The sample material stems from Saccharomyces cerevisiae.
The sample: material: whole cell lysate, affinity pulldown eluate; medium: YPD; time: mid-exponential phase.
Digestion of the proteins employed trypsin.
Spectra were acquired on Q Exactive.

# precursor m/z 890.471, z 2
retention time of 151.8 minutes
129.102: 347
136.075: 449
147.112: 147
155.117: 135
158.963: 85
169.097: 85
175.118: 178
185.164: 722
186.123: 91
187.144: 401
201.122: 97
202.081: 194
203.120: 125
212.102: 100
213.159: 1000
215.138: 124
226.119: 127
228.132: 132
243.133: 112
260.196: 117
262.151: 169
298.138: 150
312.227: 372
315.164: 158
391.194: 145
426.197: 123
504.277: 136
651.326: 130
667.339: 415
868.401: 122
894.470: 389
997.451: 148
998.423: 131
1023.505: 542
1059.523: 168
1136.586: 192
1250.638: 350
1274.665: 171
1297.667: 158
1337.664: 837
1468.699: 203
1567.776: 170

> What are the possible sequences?
LVVMSNLENLYLESR [almost certain, 99%]

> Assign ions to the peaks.
ion	m/z
y1	175.118
y2	262.151
y3	391.194
y4	504.277
y5	667.339
y7	894.470
y8	1023.505
y9	1136.586
y10	1250.638
y11	1337.664
y12	1468.699
y13	1567.776
b2	213.159
b3	312.227
a2	185.164
internal-SN	202.081
internal-LE-28	215.138
internal-NL	228.132
internal-LE	243.133
internal-SNL	315.164
Imm-Y	136.075

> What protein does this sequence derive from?
Cytoplasmic export protein 1 (CEX1, Q12453), residues 263 to 277.

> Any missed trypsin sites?
None.